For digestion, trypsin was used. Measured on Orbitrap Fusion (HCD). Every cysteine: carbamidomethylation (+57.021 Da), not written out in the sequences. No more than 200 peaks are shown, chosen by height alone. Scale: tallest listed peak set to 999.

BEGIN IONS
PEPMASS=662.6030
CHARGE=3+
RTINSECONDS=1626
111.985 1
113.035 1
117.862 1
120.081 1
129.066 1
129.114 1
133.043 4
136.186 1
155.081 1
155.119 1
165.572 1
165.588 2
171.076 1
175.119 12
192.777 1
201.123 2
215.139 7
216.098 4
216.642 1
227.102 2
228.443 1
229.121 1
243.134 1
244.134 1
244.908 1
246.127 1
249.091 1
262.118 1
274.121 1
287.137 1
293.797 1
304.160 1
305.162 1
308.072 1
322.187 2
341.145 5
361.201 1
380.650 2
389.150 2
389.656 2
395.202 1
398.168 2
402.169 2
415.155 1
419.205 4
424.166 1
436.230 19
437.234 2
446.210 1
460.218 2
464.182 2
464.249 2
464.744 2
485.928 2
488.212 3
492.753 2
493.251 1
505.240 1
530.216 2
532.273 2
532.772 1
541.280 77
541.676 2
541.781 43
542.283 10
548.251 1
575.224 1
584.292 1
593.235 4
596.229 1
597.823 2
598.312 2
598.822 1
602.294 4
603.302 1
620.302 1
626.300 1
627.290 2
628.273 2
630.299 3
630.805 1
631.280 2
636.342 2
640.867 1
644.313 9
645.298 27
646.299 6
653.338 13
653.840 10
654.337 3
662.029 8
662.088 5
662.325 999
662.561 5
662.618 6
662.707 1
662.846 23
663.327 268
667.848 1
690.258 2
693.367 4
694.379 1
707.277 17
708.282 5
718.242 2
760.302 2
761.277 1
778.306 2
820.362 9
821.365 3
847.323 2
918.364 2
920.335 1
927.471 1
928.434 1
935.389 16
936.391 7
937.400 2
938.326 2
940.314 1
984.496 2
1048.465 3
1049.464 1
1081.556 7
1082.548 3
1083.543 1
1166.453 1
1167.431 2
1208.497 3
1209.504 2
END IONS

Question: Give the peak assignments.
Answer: 129.114 [R immonium], 133.043 [C(cam) immonium], 175.119 [y(1)], 216.098 [b(2)], 287.137 [b(3)], 304.160 [y(2)], 389.150 [internal-CLD], 402.169 [b(4)], 530.216 [b(5)], 575.224 [y(4)-H2O], 593.235 [y(4)], 631.280 [b(6)], 690.258 [y(5)-NH3], 707.277 [y(5)], 708.282 [y(5) 13C], 760.302 [b(7)-H2O], 761.277 [b(7)-NH3], 778.306 [b(7)], 820.362 [y(6)], 821.365 [y(6) 13C], 918.364 [y(7)-NH3], 920.335 [b(8)-H2O], 935.389 [y(7)], 936.391 [y(7) 13C], 937.400 [y(7) 13C2], 938.326 [b(8)], 1048.465 [y(8)], 1049.464 [y(8) 13C], 1166.453 [b(10)], 1208.497 [y(9)], 1209.504 [y(9) 13C]

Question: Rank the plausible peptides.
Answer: TNADQTM[Oxidation]CLDINECER, probability 0.99

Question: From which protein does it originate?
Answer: Fibrillin-1 (Fbn1, A6HPX0), residues 1883 to 1898.